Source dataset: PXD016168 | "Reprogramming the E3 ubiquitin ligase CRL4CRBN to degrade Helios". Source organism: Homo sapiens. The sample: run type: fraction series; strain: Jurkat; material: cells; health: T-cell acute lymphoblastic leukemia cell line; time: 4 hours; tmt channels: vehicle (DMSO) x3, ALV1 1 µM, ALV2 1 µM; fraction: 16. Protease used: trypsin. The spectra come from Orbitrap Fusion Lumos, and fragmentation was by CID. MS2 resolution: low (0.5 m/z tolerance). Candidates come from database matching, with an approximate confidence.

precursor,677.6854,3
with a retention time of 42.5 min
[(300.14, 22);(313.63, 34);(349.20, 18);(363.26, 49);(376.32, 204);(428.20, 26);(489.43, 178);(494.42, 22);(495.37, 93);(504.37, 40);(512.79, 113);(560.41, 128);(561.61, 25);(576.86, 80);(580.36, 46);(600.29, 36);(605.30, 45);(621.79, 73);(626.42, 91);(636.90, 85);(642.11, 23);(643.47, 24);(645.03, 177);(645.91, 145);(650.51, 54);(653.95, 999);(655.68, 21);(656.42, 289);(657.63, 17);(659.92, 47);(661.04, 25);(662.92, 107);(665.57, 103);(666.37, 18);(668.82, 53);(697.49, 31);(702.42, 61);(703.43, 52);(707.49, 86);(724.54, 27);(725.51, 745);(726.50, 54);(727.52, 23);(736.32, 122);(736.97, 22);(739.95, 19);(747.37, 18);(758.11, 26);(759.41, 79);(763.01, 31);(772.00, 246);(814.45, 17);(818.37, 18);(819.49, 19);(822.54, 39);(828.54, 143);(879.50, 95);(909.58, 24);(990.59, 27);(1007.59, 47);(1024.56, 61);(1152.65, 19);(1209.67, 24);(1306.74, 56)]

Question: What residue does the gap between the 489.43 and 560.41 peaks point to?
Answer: The observed gap, 70.98, agrees with the residue mass of alanine (A), 71.04.

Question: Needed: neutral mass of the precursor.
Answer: From (m/z − 1.00728) × 3 we get 2030.034 Da.

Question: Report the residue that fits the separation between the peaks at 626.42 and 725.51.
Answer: A residue mass of 99.07, that of valine (V), matches the observed gap of 99.09.

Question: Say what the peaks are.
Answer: 363.26 = b5 2+, 376.32 = y1, 489.43 = y2, 495.37 = b3, 512.79 = b8 2+, 560.41 = y3, 561.61 = y3 iso1, 576.86 = b9 2+, 626.42 = b4, 645.03 = y10-H2O 2+, 653.95 = y10 2+, 662.92 = b11 2+, 697.49 = a5, 707.49 = y4, 725.51 = b5, 726.50 = b5 iso1, 736.32 = b12 2+, 763.01 = b13-H2O 2+, 772.00 = b13 2+, 828.54 = b14 2+ or y13-H2O 2+, 879.50 = y6, 909.58 = b7, 990.59 = y7-NH3, 1007.59 = y7, 1024.56 = b8, 1152.65 = b9, 1306.74 = y10

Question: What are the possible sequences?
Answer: (tmt)-AGHMVPSDQGDM(ox)ALK(tmt)
Probability correct: 99%

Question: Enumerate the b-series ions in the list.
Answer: b3, b4, b5, b7, b8, b9, b11, b12 and b13.

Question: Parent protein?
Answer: Retinoid-inducible serine carboxypeptidase (SCPEP1, Q9HB40), residues 429 to 443.

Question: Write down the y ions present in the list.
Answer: y1, y2, y3, y4, y6, y7 and y10.